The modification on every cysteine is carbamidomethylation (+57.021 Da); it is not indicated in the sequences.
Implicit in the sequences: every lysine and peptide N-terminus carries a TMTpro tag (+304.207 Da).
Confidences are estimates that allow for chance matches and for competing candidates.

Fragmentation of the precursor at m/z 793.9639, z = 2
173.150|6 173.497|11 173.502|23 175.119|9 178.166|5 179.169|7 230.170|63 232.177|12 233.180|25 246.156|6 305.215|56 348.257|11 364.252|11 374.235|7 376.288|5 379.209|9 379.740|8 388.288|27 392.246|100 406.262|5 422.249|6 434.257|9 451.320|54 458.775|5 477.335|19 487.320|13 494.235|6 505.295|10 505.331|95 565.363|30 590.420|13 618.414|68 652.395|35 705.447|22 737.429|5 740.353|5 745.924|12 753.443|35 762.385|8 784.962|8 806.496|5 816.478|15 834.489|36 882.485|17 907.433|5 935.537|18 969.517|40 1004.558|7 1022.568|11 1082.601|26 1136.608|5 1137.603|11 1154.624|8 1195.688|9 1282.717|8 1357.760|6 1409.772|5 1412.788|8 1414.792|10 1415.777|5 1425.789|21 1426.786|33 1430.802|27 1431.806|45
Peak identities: 451.320 is y1 +K | 565.363 is y2 +N | 652.395 is y3 +S | 753.443 is y4 +T | 882.485 is y5 +E | 969.517 is y6 +S | 1082.601 is y7 +I | 1195.688 is y8 +I | 392.246 is b1 +S | 505.331 is b2 +I | 618.414 is b3 +I | 705.447 is b4 +S | 834.489 is b5 +E | 935.537 is b6 +T | 1022.568 is b7 +S | 1136.608 is b8 +N | 487.320 is b2-H2O | 816.478 is b5-H2O | 1004.558 is b7-H2O | 364.252 is a1 | 477.335 is a2 | 590.420 is a3 | 806.496 is a5 | 784.962 is precursor-H2O^2+ | 305.215 is tag ion
Sequences that fit:
1) SIISETSNK (confidence 99%)
Explained intensity: 60% | Bonds covered: 8 of 8

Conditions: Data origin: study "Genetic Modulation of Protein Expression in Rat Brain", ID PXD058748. The specimen is from Rattus norvegicus. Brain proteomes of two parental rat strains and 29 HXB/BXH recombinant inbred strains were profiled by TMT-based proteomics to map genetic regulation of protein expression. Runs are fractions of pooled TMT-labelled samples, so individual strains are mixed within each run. Enzymatic digestion was performed using trypsin. Acquisition details: instrument Orbitrap Fusion, fragmentation HCD.